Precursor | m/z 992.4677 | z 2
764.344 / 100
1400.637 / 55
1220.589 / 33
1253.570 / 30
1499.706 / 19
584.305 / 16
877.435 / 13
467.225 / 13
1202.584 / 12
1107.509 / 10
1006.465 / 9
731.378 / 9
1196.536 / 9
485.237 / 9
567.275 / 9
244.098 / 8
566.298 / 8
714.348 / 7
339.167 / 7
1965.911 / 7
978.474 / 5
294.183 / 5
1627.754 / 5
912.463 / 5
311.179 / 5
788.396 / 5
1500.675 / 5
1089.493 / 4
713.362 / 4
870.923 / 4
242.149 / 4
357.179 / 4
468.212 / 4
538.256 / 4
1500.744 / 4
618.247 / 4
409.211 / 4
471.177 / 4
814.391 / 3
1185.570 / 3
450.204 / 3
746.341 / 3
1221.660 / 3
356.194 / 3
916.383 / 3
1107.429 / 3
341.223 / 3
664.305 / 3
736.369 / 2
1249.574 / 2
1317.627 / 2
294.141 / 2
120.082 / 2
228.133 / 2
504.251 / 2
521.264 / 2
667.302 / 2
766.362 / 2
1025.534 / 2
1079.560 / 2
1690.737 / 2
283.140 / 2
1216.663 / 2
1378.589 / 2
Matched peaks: 294.183: y2 | 409.211: y3 | 538.256: y4 | 667.302: y5 | 764.344: y6 | 877.435: y7 | 1006.465: y8 | 1196.536: y9 | 1253.570: y10 | 1400.637: y11 | 1499.706: y12 | 1627.754: y13 | 814.391: y13 2+ | 870.923: y14 2+ | 357.179: b3 | 485.237: b4 | 584.305: b5 | 731.378: b6 | 788.396: b7 | 978.474: b8 | 1107.509: b9 | 1220.589: b10 | 1317.627: b11 | 1690.737: b14 | 746.341: y6-H2O | 339.167: b3-H2O | 467.225: b4-H2O | 468.212: b4-NH3 | 566.298: b5-H2O | 567.275: b5-NH3 | 713.362: b6-H2O | 714.348: b6-NH3 | 1089.493: b9-H2O | 1202.584: b10-H2O | 228.133: internal NI | 242.149: internal IQ | 356.194: internal NIQ | 471.177: internal PEED | 120.082: immonium F
What it could be:
* ENIQVFGW[Trp->Kynurenin]EIPEEDFK, probability 90%
Modified residues: oxidation to kynurenine on W8
Formula: C91H130N20O30
Stretches of unproven order: E1-N2, F15-K16

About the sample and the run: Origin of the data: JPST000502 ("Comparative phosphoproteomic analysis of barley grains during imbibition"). Sample details: organism: Hordeum vulgare; strain: Golden Promise; material: embryo; extract: phosphopeptide enrichment (HAMMOC, titania). Proteins were proteolysed with trypsin. Spectrometer: TripleTOF 5600.